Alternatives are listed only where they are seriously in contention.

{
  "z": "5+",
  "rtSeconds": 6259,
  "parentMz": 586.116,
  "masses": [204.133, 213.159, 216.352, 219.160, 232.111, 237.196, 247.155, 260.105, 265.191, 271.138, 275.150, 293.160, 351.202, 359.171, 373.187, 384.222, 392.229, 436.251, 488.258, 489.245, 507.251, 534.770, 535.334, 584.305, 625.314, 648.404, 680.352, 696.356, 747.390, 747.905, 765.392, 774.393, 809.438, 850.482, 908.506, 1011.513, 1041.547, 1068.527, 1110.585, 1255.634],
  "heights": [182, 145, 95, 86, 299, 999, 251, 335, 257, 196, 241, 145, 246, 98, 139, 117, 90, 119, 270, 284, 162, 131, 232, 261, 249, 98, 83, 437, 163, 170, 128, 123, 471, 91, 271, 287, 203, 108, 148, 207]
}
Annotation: 204.133 -> y2; 351.202 -> y3; 488.258 -> y4; 625.314 -> y5; 696.356 -> y6; 809.438 -> y7; 908.506 -> y8; 1068.527 -> y9; 534.770 -> y9^2+; 584.305 -> y10^2+; 747.390 -> y13^2+; 293.160 -> b2; 392.229 -> b3; 507.251 -> b4; 774.393 -> b13^2+; 275.150 -> b2-18; 489.245 -> b4-18; 680.352 -> b11-17^2+; 765.392 -> b13-18^2+; 213.159 -> int VL; 232.111 -> int VC[+57.0215]-28; 260.105 -> int VC[+57.0215]; 271.138 -> int GNV; 359.171 -> int VC[+57.0215]V; 373.187 -> int LVC[+57.0215]; 384.222 -> int LGNV
Possible peptides:
1. [+42.0106]-LHVDPENFRLLGNVLVC[+57.0215]VLAHHFGK	90%
Modifications: acetylation on the N-terminus and carbamidomethylation on C17
Elemental formula: C134H208N38O34S
Monoisotopic mass: 2925.5436 Da
Source protein: Hemoglobin subunit beta (HBB, P68871)

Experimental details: The sample originates from Homo sapiens. Experimental condition: material: wound fluid; clinical group: fingertip amputation wound; treatment: silicone finger cap. Digestion was done with trypsin. Instrument for these spectra: Q Exactive HF.